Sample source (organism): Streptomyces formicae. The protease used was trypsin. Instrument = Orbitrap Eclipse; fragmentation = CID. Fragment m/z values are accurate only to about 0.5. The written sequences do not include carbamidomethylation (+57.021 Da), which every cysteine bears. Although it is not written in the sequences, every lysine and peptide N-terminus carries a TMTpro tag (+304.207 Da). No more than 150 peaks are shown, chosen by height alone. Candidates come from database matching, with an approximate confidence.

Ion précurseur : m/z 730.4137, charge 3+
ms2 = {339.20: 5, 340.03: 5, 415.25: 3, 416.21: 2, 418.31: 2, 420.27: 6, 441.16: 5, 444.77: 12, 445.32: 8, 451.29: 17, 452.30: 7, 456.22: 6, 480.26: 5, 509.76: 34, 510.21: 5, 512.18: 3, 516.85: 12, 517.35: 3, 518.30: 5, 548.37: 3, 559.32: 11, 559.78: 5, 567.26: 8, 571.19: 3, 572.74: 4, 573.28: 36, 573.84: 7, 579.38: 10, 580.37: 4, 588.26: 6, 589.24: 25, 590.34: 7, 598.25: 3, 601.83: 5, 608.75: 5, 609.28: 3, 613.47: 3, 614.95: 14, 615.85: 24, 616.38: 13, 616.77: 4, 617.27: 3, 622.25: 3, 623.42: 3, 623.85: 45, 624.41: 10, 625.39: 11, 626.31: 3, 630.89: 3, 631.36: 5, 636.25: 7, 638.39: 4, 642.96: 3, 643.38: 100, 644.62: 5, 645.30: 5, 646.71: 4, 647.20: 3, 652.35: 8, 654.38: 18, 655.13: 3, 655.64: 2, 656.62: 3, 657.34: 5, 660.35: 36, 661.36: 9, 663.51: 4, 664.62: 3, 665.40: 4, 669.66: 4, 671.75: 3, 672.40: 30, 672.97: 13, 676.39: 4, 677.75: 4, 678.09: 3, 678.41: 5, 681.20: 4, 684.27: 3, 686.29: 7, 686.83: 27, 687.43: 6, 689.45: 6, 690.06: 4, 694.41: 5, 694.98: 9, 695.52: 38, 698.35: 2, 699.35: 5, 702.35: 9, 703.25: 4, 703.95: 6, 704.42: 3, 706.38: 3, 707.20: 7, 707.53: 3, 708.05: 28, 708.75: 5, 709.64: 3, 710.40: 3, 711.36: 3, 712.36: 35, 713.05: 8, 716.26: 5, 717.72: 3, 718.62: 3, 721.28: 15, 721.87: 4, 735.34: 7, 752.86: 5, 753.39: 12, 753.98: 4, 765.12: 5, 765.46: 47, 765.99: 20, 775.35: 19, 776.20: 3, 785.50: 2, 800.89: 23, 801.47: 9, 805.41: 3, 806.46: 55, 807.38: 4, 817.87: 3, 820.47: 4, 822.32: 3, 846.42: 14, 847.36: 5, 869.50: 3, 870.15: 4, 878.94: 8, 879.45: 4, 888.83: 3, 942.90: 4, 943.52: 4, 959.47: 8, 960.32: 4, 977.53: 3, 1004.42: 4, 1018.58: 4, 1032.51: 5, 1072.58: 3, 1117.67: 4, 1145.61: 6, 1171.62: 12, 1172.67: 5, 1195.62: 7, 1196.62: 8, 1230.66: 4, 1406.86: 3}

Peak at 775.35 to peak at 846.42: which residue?
Delta = 71.07; match: alanine (A) (residue mass 71.04).

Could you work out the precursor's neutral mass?
It is 2188.219 Da, since (m/z − 1.00728) × 3 gives that value.

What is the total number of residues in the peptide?
Peptide length = 17 residues.

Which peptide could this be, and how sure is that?
  RTDLLDVLLADAPPYGR, probability 99%

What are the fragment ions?
509.76 b6 2+
559.32 b7 2+
589.24 y5
590.34 y5 isotope
615.85 b8 2+
643.38 y6-NH3 or y12 2+
660.35 y6
661.36 y6 isotope
672.40 b9 2+
708.05 b10 2+
765.46 b11 2+
775.35 y7
776.20 y7 isotope
800.89 b12 2+
846.42 y8
847.36 y8 isotope
959.47 y9
960.32 y9 isotope
1018.58 b6
1072.58 y10
1117.67 b7
1171.62 y11
1172.67 y11 isotope
1230.66 b8

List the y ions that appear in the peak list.
y5, y6, y7, y8, y9, y10 and y11.